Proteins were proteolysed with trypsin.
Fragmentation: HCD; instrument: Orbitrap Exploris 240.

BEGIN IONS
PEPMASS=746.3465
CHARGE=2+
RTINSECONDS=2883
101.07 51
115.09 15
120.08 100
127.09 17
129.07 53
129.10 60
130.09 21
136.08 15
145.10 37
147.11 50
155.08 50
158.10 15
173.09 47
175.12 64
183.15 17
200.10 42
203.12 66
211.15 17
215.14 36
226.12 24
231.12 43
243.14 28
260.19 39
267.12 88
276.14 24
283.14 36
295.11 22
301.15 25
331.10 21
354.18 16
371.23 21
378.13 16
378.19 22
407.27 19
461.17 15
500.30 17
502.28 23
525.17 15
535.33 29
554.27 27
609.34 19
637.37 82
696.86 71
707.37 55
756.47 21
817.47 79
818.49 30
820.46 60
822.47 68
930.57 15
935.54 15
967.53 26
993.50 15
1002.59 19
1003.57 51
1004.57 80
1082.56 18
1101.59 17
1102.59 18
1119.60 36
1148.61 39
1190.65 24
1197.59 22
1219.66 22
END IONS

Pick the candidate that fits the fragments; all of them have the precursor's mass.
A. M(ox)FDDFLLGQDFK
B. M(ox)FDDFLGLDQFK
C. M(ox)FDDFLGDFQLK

Best fit: C

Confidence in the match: almost certain
Assigned peaks:
120.08 imm(F)
267.12 a2
820.46 y7
129.10 y1-H2O
707.37 y6
101.07 imm(Q)
147.11 y1
231.12 b2-CH4SO
260.19 y2
535.33 y4
967.53 y8
295.11 b2
1197.59 y10
371.23 y3-NH3
130.09 y1-NH3
1082.56 y9
378.13 internal-FDD
525.17 b4